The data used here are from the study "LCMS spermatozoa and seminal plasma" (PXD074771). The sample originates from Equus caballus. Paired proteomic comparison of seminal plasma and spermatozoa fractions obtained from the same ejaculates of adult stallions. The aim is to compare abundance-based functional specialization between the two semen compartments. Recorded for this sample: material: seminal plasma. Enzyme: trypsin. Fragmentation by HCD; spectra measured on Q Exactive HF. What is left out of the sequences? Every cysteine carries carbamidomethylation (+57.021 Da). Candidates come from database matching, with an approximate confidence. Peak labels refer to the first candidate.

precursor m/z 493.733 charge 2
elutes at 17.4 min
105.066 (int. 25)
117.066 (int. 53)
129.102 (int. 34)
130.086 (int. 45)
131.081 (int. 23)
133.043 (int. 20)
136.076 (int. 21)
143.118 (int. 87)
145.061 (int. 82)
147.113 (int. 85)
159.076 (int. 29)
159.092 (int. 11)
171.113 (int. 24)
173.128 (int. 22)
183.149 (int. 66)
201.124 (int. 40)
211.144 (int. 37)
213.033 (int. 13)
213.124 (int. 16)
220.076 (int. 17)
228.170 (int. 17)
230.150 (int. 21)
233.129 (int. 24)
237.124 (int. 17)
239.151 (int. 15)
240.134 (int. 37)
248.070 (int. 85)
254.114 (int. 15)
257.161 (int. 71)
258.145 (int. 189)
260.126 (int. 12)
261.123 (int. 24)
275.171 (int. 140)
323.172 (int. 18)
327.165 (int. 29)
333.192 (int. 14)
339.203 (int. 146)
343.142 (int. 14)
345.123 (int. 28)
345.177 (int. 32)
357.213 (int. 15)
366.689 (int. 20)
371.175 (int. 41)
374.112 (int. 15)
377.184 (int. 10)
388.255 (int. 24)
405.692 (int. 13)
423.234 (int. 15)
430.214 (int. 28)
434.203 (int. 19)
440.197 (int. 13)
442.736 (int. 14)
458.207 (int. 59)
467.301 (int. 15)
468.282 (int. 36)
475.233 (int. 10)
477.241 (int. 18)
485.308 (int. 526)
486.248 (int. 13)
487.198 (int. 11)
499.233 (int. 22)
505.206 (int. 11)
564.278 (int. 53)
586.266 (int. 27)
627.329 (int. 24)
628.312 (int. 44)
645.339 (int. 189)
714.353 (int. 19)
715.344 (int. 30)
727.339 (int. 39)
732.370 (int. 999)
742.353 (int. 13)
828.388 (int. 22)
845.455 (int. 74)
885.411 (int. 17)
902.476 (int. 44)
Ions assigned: {"147.113": "y1 +K", "333.192": "y2 +W", "477.241": "y4 +GS", "564.278": "y5 +S", "727.339": "y6 +Y", "828.388": "y7 +T", "885.411": "y8 +G", "159.076": "b2 +TG", "260.126": "b3 +T", "129.102": "y1-H2O", "130.086": "y1-NH3", "405.692": "y7-H2O²⁺", "434.203": "y8-H2O²⁺", "131.081": "a2", "136.076": "Y immonium", "159.092": "W immonium"}
Candidates:
#1 TGTYSGSWK (90%)
PTMs: none; Molecular formula: C44H63N11O15; Matched intensity: 11%; Cleavages seen: 7 of 8; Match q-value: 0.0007; Termini: one end was not made by the enzyme